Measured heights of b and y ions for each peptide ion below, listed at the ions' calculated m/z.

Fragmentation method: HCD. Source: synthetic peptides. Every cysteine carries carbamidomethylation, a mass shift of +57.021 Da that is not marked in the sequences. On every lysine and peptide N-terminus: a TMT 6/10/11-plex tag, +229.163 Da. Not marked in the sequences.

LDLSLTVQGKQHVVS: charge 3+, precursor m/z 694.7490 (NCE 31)
441.246 / 14 (y4),
458.281 / 29 (b2),
658.397 / 29 (b4),
757.471 / 43 (b10++),
771.481 / 29 (b5),
821.501 / 100 (b11++),
872.529 / 29 (b6),
890.030 / 29 (b12++),
983.584 / 14 (y7)

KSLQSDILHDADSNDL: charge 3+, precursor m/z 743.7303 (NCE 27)
132.102 / 4 (y1),
247.129 / 8 (y2),
294.218 / 4 (b1++),
361.172 / 4 (y3),
394.276 / 8 (b3++),
448.204 / 8 (y4),
458.305 / 12 (b4++),
501.821 / 4 (b5++),
559.335 / 69 (b6++),
587.428 / 4 (b1),
615.877 / 58 (b7++),
672.419 / 100 (b8++),
740.948 / 46 (b9++),
749.295 / 8 (y7),
798.461 / 54 (b10++),
833.980 / 19 (b11++),
886.354 / 12 (y8),
891.494 / 23 (b12++),
935.010 / 12 (b13++),
992.031 / 8 (b14++),
999.438 / 4 (y9),
1049.544 / 12 (b15++),
1112.522 / 4 (y10),
1343.830 / 8 (b8)

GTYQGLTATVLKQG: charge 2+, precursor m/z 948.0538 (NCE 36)
287.192 / 35 (b1),
388.239 / 73 (b2),
551.303 / 71 (b3),
561.356 / 97 (y3),
674.440 / 93 (y4),
679.361 / 100 (b4),
736.383 / 68 (b5),
773.508 / 38 (y5),
846.508 / 94 (b12++),
849.467 / 75 (b6),
874.556 / 43 (y6),
910.538 / 56 (b13++),
945.593 / 40 (y7),
950.514 / 55 (b7),
1021.552 / 42 (b8),
1046.641 / 55 (y8),
1122.599 / 58 (b9),
1159.725 / 12 (y9),
1216.746 / 42 (y10),
1221.668 / 35 (b10),
1334.752 / 34 (b11),
1344.805 / 17 (y11),
1507.868 / 9 (y12)

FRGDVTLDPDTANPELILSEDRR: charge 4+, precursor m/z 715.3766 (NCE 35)
166.114 / 32 (y2++),
175.119 / 15 (y1),
223.627 / 4 (y3++),
267.173 / 2 (b2++),
331.220 / 15 (y2),
331.664 / 1 (y5++),
353.198 / 33 (b4++),
388.206 / 2 (y6++),
402.732 / 3 (b5++),
444.749 / 4 (y7++),
446.247 / 2 (y3),
453.256 / 8 (b6++),
501.291 / 6 (y8++),
509.798 / 7 (b7++),
567.311 / 100 (b8++),
575.964 / 2 (y15+++),
614.338 / 16 (y10++),
615.838 / 2 (b9++),
662.322 / 3 (y5),
671.360 / 5 (y11++),
673.351 / 19 (b10++),
705.388 / 5 (b4),
706.878 / 5 (y12++),
723.875 / 8 (b11++),
757.402 / 26 (y13++),
759.393 / 13 (b12++),
775.406 / 4 (y6),
804.457 / 2 (b5),
814.916 / 6 (y14++),
816.415 / 18 (b13++),
863.442 / 45 (y15++),
864.941 / 5 (b14++),
888.490 / 8 (y7),
895.462 / 1 (b22+++),
905.504 / 4 (b6),
920.955 / 4 (y16++),
929.463 / 6 (b15++),
977.497 / 4 (y17++),
986.005 / 3 (b16++),
1001.574 / 3 (y8),
1018.588 / 3 (b7),
1028.021 / 1 (y18++),
1077.556 / 2 (y19++),
1133.615 / 20 (b8),
1227.669 / 3 (y10),
1264.640 / 2 (b21++),
1345.695 / 2 (b10),
1631.823 / 1 (b13)

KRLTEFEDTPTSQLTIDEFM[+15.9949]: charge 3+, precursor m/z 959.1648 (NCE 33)
166.053 / 85 (y1),
313.122 / 100 (y2),
372.268 / 2 (b2++),
442.164 / 2 (y3),
543.855 / 6 (b5++),
557.191 / 10 (y4),
587.428 / 3 (b1),
617.390 / 1 (b6++),
670.275 / 4 (y5),
681.911 / 9 (b7++),
739.424 / 96 (b8++),
771.323 / 3 (y6),
789.948 / 46 (b9++),
838.475 / 2 (b10++),
888.998 / 22 (b11++),
932.514 / 22 (b12++),
996.544 / 64 (b13++),
1053.086 / 26 (b14++),
1103.610 / 20 (b15++),
1160.152 / 7 (b16++),
1217.665 / 23 (b17++),
1282.186 / 11 (b18++),
1477.842 / 7 (b8),
1578.889 / 2 (b9)

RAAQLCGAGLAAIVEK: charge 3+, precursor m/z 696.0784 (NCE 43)
193.639 / 1 (b1++),
264.676 / 3 (b3++),
328.706 / 12 (b4++),
376.276 / 70 (y1),
385.248 / 7 (b5++),
386.271 / 6 (b1),
457.308 / 2 (b2),
465.263 / 20 (b6++),
493.774 / 42 (b7++),
505.318 / 57 (y2),
528.346 / 4 (b3),
529.292 / 38 (b8++),
557.803 / 100 (b9++),
604.387 / 50 (y3),
614.345 / 29 (b10++),
649.864 / 21 (b11++),
656.404 / 7 (b4),
685.382 / 6 (b12++),
717.471 / 14 (y4),
769.488 / 4 (b5),
788.508 / 11 (y5),
859.545 / 7 (y6),
929.519 / 2 (b6),
986.540 / 4 (b7),
1057.577 / 3 (b8),
1114.599 / 18 (b9),
1227.683 / 2 (b10),
1298.720 / 2 (b11),
1369.757 / 2 (b12)

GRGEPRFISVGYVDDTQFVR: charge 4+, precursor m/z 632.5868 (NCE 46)
175.119 / 100 (y1),
222.150 / 4 (b2++),
274.187 / 28 (y2),
287.192 / 5 (b1),
294.842 / 13 (b6+++),
315.182 / 20 (b4++),
343.865 / 4 (b7+++),
363.708 / 3 (b5++),
381.559 / 3 (b8+++),
410.570 / 12 (b9+++),
421.256 / 36 (y3),
441.759 / 21 (b6++),
443.293 / 9 (b2),
443.593 / 6 (b10+++),
462.600 / 11 (b11+++),
500.314 / 4 (b3),
515.293 / 8 (b7++),
549.314 / 36 (y4),
571.835 / 6 (b8++),
588.319 / 4 (b14+++),
615.351 / 17 (b9++),
629.357 / 31 (b4),
650.362 / 62 (y5),
664.885 / 12 (b10++),
693.396 / 49 (b11++),
765.389 / 27 (y6),
774.928 / 4 (b12++),
880.416 / 32 (y7),
979.484 / 6 (y8)

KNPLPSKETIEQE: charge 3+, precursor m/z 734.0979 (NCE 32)
148.060 / 4 (y1),
276.119 / 4 (y2),
294.218 / 7 (b1++),
351.239 / 44 (b2++),
399.766 / 31 (b3++),
405.162 / 1 (y3),
456.308 / 100 (b4++),
504.834 / 1 (b5++),
548.350 / 2 (b6++),
587.428 / 6 (b1),
645.343 / 3 (y9++),
701.471 / 9 (b2),
726.979 / 2 (b7++),
791.500 / 4 (b8++),
798.524 / 1 (b3),
842.024 / 5 (b9++),
898.566 / 3 (b10++),
911.608 / 5 (b4),
963.087 / 5 (b11++),
1192.626 / 1 (y8),
1289.679 / 20 (y9)

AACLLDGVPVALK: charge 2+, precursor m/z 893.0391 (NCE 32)
301.207 / 16 (b1),
372.244 / 15 (b2),
376.276 / 30 (y1),
489.360 / 18 (y2),
532.275 / 20 (b3),
560.397 / 21 (y3),
645.359 / 21 (b4),
659.465 / 2 (y4),
756.518 / 100 (y5),
758.443 / 19 (b5),
855.586 / 4 (y6),
873.470 / 63 (b6),
912.608 / 50 (y7),
930.492 / 33 (b7),
1027.635 / 18 (y8),
1029.560 / 67 (b8),
1126.613 / 2 (b9),
1140.719 / 14 (y9),
1225.681 / 7 (b10),
1253.803 / 5 (y10),
1296.718 / 6 (b11),
1409.802 / 6 (b12),
1413.834 / 5 (y11),
1484.871 / 6 (y12)

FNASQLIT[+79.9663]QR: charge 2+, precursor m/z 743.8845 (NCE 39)
175.119 / 100 (y1),
303.178 / 42 (y2),
377.239 / 44 (b1),
491.282 / 46 (b2),
562.319 / 33 (b3),
649.351 / 42 (b4),
777.409 / 94 (b5),
890.493 / 41 (b6),
1003.577 / 7 (b7)

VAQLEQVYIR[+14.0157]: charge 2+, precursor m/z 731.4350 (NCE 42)
189.135 / 100 (y1),
302.219 / 8 (y2),
329.239 / 65 (b1),
400.276 / 42 (b2),
465.282 / 9 (y3),
528.334 / 78 (b3),
564.350 / 7 (y4),
641.418 / 49 (b4),
692.409 / 23 (y5),
770.461 / 57 (b5),
821.452 / 12 (y6),
898.520 / 69 (b6),
934.536 / 12 (y7),
997.588 / 25 (b7),
1062.594 / 8 (y8),
1133.631 / 36 (y9),
1160.651 / 8 (b8)

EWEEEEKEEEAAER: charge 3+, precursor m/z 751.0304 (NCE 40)
175.119 / 100 (y1),
304.162 / 11 (y2),
359.213 / 82 (b1),
375.199 / 11 (y3),
446.236 / 49 (y4),
545.292 / 27 (b2),
575.278 / 25 (y5),
595.814 / 24 (y8++),
660.336 / 11 (y9++),
674.335 / 41 (b3),
704.321 / 31 (y6),
709.864 / 21 (b7++),
724.857 / 11 (y10++),
774.385 / 23 (b8++),
789.378 / 17 (y11++),
803.377 / 34 (b4),
833.364 / 19 (y7),
838.906 / 29 (b9++),
853.900 / 7 (y12++),
903.428 / 40 (b10++),
932.420 / 26 (b5),
938.946 / 21 (b11++),
946.939 / 23 (y13++),
974.465 / 9 (b12++),
1038.986 / 25 (b13++),
1061.463 / 23 (b6),
1190.621 / 4 (y8),
1319.664 / 3 (y9),
1448.707 / 6 (y10),
1577.749 / 4 (y11)

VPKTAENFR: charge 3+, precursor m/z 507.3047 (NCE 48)
175.119 / 100 (y1),
322.187 / 15 (y2),
329.239 / 62 (b1),
392.278 / 21 (b3++),
426.291 / 2 (b2),
436.230 / 28 (y3),
442.802 / 16 (b4++),
478.321 / 13 (b5++),
542.842 / 9 (b6++),
547.811 / 2 (y7++),
565.273 / 6 (y4),
596.338 / 29 (y8++),
599.863 / 5 (b7++),
636.310 / 9 (y5),
737.358 / 11 (y6),
1191.668 / 4 (y8)